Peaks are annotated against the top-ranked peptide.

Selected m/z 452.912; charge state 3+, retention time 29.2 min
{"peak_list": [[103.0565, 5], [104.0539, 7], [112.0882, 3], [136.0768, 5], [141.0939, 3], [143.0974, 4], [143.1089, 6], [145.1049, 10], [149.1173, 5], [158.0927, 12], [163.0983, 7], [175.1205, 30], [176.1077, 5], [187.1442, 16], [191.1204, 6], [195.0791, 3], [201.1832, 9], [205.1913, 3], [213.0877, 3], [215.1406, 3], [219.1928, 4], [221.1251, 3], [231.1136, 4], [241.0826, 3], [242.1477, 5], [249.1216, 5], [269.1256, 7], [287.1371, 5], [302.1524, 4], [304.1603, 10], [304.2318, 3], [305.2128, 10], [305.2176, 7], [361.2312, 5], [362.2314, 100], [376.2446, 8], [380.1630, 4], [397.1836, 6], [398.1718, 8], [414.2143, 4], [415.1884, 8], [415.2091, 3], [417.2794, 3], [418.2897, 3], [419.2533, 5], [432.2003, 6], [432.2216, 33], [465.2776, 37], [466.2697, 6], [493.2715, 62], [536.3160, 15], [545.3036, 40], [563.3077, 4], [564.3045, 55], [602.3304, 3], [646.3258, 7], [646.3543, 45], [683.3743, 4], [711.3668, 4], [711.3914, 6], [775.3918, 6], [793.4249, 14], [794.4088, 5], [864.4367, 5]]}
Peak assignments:
104.0539  immonium M
112.0882  immonium R-NH3
158.0927  y1-NH3
175.1205  y1
187.1442  int. TL-CO
215.1406  int. TL
231.1136  int. FT-H2O
249.1216  int. FT
287.1371  y2-NH3
304.1603  y2
305.2128  cleaved tag
362.2314  b1
414.2143  y3-H2O
415.1884  y3-NH3
432.2216  y3
465.2776  a2
493.2715  b2
536.3160  a3
545.3036  y4
564.3045  b3
646.3543  y5
711.3914  b4
793.4249  y6
794.4088  b5-H2O
Putative IDs: {"[+304.2054]-GMAFTLQER": "99%"}
Modified residues: an iTRAQ 8-plex tag on the N-terminus
Backbone bonds with an ion: 8 of 8
From protein: Malic enzyme (ME2, A0ABI7XCF1)
Protein positions: 37-45
Taxon: Felis catus
Neutral mass: 1355.714 Da

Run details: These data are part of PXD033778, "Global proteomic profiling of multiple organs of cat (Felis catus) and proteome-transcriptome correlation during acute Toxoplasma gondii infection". The specimen is from Felis catus. Protease: trypsin. The instrument used was TripleTOF 5600.